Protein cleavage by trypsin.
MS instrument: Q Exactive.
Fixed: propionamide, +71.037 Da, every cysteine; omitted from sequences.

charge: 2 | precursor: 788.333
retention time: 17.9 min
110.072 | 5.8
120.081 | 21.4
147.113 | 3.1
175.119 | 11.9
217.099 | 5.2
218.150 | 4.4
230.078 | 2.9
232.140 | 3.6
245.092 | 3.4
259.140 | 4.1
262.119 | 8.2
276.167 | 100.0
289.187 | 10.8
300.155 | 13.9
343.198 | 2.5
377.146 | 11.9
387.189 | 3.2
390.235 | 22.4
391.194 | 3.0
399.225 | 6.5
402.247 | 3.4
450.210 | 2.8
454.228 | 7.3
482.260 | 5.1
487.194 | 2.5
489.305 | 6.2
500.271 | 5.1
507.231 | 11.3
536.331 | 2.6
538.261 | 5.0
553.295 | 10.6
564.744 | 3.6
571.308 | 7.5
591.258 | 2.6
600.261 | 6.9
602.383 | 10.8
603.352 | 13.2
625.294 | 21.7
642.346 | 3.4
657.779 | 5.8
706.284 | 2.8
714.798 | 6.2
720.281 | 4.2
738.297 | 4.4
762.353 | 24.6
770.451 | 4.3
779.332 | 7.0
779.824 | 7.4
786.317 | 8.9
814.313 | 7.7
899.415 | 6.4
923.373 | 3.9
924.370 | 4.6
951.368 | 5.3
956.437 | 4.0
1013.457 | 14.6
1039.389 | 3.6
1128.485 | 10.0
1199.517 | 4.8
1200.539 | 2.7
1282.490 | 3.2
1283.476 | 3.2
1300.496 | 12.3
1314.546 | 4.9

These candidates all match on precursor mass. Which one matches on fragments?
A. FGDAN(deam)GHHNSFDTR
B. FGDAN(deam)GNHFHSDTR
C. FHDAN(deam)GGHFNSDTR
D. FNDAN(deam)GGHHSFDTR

Answer: D
b and y ions matched to peaks: 10 for A, 11 for B, 5 for C and 23 for D.

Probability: 0.99
Assignments: 175.119 y1; 276.167 y2; 391.194 y3; 538.261 y4; 625.294 y5; 762.353 y6; 899.415 y7; 450.210 y7++; 956.437 y8; 1013.457 y9; 507.231 y9++; 1128.485 y10; 564.744 y10++; 1199.517 y11; 600.261 y11++; 1314.546 y12; 657.779 y12++; 714.798 y13++; 262.119 b2; 377.146 b3; 814.313 b8; 951.368 b9; 1300.496 b12; 259.140 y2-NH3; 591.258 y11-H2O++; 706.284 y13-NH3++; 245.092 b2-NH3; 1282.490 b12-H2O; 1283.476 b12-NH3; 786.317 a8; 923.373 a9; 779.332 p-H2O++; 779.824 p-NH3++; 230.078 ND internal; 487.194 HSFD internal; 110.072 imm(H); 120.081 imm(F)